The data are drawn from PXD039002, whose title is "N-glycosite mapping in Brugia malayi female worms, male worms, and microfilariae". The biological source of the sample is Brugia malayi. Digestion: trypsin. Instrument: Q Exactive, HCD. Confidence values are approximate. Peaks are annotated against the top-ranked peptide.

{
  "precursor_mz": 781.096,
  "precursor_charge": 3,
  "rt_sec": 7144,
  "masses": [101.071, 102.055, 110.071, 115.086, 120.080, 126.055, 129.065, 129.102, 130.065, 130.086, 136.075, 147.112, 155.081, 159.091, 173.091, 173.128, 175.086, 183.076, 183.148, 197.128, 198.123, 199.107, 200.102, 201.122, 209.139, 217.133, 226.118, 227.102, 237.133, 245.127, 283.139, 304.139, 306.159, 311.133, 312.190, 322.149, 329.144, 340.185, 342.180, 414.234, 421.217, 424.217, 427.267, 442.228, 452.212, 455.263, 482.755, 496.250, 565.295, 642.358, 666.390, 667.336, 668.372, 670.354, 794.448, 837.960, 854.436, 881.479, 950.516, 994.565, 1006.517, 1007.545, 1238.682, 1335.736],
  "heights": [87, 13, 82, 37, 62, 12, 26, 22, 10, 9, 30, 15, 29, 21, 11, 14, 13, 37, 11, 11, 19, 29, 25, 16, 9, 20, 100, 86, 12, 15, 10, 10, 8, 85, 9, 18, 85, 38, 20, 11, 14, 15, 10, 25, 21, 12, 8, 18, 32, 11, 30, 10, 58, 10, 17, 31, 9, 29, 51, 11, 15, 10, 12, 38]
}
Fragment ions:
| m/z | ion |
|---|---|
| 147.112 | y1+ |
| 173.128 | y3++ |
| 666.390 | y6+ |
| 794.448 | y8+ |
| 881.479 | y9+ |
| 994.565 | y10+ |
| 1238.682 | y12+ |
| 1335.736 | y13+ |
| 668.372 | y13++ |
| 837.960 | y16++ |
| 950.516 | y18++ |
| 329.144 | b3+ |
| 442.228 | b4+ |
| 667.336 | b6+ |
| 1006.517 | b9+ |
| 129.102 | y1-H2O+ |
| 130.086 | y1-NH3+ |
| 183.076 | b2-H2O+ |
| 311.133 | b3-H2O+ |
| 424.217 | b4-H2O+ |
| 102.055 | a1+ |
| 173.091 | a2+ |
| 414.234 | a4+ |
| 129.065 | int(GA) |
| 198.123 | int(PQ-CO) |
| 199.107 | int(PE-CO) |
| 200.102 | int(AQ) |
| 201.122 | int(LS) |
| 209.139 | int(HV-CO) |
| 217.133 | int(PF-CO) |
| 226.118 | int(PQ) |
| 227.102 | int(PE) |
| 237.133 | int(HV) |
| 245.127 | int(PF) |
| 304.139 | int(PSH-H2O) |
| 322.149 | int(PSH) |
| 340.185 | int(PEI) |
| 342.180 | int(PPF) |
| 421.217 | int(PSHV) |
| 452.212 | int(PQPE) |
| 455.263 | int(IPPF) |
| 565.295 | int(PQPEI) |
| 101.071 | Imm-Q |
| 110.071 | Imm-H |
| 120.080 | Imm-F |
Shortlist: {"EAQLPQPEIPPFLSGAPSHVVK": "90%"}
PTMs: none; Calculated mass: 2340.2478 Da; Matched intensity: 83%; Bond coverage: 11 of 21; Precursor neutral mass: 2340.266 Da; Residues the ladder does not order: E1-Q3, P5-Q6, P7-I9, P11-F12, G15-A16, P17-H19